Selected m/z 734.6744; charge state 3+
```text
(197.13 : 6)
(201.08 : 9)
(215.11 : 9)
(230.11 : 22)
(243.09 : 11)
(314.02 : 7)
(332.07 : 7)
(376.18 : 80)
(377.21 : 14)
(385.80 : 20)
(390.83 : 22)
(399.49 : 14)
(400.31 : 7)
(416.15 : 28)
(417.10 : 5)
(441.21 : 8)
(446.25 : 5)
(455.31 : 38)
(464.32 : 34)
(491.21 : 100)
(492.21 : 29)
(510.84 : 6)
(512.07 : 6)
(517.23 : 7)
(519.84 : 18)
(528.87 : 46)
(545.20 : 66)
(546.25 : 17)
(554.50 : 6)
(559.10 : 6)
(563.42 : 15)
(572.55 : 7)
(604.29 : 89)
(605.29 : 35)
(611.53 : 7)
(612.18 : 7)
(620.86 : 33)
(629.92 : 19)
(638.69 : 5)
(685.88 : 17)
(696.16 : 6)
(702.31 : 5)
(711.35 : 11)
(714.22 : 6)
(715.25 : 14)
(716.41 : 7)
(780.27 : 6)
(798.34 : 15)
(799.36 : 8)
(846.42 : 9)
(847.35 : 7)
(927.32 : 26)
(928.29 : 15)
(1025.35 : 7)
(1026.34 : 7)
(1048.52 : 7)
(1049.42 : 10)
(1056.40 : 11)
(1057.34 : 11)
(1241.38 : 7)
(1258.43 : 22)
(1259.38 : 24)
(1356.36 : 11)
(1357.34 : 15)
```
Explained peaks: {"376.18": "y1", "377.21": "y1 isotope", "416.15": "b2", "417.10": "b2 isotope", "464.32": "b7-H3PO4 2+", "491.21": "y2", "492.21": "y2 isotope", "517.23": "a3", "528.87": "b8-H3PO4 2+", "545.20": "b3", "546.25": "b3 isotope", "604.29": "y3", "605.29": "y3 isotope", "612.18": "b9-H2O 2+", "620.86": "b9 2+", "629.92": "b10-H3PO4 2+", "711.35": "b5-H3PO4", "715.25": "y4-H2O", "780.27": "y12-H3PO4 2+", "798.34": "b6-H3PO4", "799.36": "b6-H3PO4 isotope", "846.42": "y5", "927.32": "b7-H3PO4", "928.29": "b7-H3PO4 isotope", "1025.35": "b7", "1048.52": "y7", "1056.40": "b8-H3PO4", "1241.38": "b9", "1258.43": "b10-H3PO4", "1356.36": "b10"}
Plausible peptides:
1. [TMT6plex]-ADEPS[Phospho]SEESDLEIDK[TMT6plex] [0.60]
2. [TMT6plex]-ADEPSS[Phospho]EESDLEIDK[TMT6plex] [0.40]
The fragments leave the site open.
Neutral mass: 2201.001 Da

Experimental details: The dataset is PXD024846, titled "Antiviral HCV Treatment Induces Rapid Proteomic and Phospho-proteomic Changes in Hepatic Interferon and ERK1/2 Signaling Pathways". The sample under study is from Homo sapiens. Experimental condition: material: liver biopsy; clinical group: chronic hepatitis C virus infection; treatment: before and after direct-acting antiviral therapy mixed in TMT plex. Instrument of acquisition: Orbitrap Fusion. Fragment tolerance: 0.5 m/z.